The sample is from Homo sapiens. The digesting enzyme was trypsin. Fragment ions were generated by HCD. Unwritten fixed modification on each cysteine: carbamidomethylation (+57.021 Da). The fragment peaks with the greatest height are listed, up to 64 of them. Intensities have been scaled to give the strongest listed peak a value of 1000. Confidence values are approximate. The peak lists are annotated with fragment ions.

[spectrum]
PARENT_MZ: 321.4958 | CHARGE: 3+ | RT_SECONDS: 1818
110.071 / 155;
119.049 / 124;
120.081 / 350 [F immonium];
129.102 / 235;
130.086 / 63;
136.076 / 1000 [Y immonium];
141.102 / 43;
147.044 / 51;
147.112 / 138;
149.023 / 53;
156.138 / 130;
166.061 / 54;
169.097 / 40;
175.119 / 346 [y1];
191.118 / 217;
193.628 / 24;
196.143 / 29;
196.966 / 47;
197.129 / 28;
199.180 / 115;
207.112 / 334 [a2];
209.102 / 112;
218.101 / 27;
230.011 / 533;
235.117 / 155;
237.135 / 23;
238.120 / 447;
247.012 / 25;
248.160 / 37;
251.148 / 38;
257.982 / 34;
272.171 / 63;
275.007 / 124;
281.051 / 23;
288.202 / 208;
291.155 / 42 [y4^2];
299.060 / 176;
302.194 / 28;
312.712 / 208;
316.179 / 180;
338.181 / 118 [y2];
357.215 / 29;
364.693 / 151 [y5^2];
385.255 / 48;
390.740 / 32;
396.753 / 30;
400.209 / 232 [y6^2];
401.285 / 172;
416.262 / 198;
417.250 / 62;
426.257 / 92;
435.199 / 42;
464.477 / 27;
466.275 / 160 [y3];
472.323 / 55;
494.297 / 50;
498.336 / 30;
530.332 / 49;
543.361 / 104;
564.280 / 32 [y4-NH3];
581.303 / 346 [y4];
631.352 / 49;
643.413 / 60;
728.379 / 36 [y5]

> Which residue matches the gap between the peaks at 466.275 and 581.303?
Peak-to-peak difference 115.028; matches aspartate (D), residue mass 115.027.

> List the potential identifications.
YAFDKYR (secure)